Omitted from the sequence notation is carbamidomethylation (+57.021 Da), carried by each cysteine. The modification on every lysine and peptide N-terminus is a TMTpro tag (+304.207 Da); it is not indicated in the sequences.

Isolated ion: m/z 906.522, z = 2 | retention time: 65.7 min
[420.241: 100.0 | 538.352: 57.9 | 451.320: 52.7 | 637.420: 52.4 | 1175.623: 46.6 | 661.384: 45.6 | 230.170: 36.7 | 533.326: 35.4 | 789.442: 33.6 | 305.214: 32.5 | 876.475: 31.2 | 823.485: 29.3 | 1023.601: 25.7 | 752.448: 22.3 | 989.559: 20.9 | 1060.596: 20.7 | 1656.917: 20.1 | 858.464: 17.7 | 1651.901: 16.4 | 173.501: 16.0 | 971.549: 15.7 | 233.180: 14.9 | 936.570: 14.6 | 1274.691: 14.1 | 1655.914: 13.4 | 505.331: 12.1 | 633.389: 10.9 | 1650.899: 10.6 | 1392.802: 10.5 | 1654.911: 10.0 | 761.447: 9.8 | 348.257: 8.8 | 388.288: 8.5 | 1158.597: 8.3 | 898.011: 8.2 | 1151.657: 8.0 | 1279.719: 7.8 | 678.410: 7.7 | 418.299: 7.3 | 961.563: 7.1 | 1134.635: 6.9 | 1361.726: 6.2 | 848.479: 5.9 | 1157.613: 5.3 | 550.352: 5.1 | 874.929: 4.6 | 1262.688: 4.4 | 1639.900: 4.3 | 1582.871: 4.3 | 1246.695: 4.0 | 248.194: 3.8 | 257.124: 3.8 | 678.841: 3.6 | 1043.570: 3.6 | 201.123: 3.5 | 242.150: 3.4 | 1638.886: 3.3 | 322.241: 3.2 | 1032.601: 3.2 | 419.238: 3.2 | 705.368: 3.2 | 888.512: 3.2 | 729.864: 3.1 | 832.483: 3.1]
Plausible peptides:
1. DIQQSLADVSK (0.99)
Molecular formula: C66[13C]14H136N16[15N]4O26
Calculated mass: 1811.0286 Da
Intensity explained: 79%
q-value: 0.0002
Protein's organism: Rattus norvegicus
Measured neutral mass: 1811.029 Da
Peak assignments: int SL = 201.123 | int IQ = 242.150 | int QQ = 257.124 | cleaved tag = 305.214 | b_1 = 420.241 | y_1 = 451.320 | a_2 = 505.331 | b_2 = 533.326 | y_2 = 538.352 | a_3 = 633.389 | y_3 = 637.420 | b_3 = 661.384 | y_4 = 752.448 | a_4 = 761.447 | b_4 = 789.442 | y_5 = 823.485 | a_5 = 848.479 | b_5-H2O = 858.464 | b_5 = 876.475 | p-NH3^2 = 898.011 | y_6 = 936.570 | a_6 = 961.563 | b_6-H2O = 971.549 | b_6 = 989.559 | y_7 = 1023.601 | a_7 = 1032.601 | b_7-NH3 = 1043.570 | b_7 = 1060.596 | y_8-NH3 = 1134.635 | y_8 = 1151.657 | b_8-H2O = 1157.613 | b_8-NH3 = 1158.597 | b_8 = 1175.623 | a_9 = 1246.695 | y_9-NH3 = 1262.688 | b_9 = 1274.691 | y_9 = 1279.719 | b_10 = 1361.726 | y_10 = 1392.802

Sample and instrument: The biological source of the sample is Rattus norvegicus. Recorded for this sample: material: whole brain. Protease for the digest: trypsin. Spectra from Orbitrap Fusion, fragmentation method HCD.